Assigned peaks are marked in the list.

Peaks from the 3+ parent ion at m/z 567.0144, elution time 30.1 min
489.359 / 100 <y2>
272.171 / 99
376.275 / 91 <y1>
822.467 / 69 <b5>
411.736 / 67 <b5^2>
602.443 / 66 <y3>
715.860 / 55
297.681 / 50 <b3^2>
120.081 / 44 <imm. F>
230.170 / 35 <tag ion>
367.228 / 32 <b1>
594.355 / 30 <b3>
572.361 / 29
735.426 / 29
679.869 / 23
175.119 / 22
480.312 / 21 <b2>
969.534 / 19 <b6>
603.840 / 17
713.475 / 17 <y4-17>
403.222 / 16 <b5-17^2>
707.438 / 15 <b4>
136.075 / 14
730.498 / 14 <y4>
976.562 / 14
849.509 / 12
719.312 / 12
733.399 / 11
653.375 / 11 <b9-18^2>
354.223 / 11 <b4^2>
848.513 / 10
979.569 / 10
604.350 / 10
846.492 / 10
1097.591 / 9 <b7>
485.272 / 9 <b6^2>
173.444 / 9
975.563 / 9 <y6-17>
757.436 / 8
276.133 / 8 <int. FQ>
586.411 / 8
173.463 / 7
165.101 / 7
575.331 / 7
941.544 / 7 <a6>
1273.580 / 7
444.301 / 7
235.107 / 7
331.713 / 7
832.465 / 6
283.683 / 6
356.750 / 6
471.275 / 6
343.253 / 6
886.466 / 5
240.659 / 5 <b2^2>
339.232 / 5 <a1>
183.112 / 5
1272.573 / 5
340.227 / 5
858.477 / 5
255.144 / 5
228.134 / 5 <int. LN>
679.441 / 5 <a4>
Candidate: [TMT6plex]-HLNLDFQLIK[TMT6plex] [0.99]
Formula: C74[13C]8H133N17[15N]2O19 | Calculated monoisotopic mass: 1698.0234 Da | Mass error: -1.2 ppm | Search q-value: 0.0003 | Neutral mass: 1698.021 Da

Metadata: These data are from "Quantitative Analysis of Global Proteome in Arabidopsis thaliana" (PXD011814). The analysed material came from Arabidopsis thaliana. Sample details: material: seedling. Protein digestion was performed with trypsin. Measured on Q Exactive (HCD).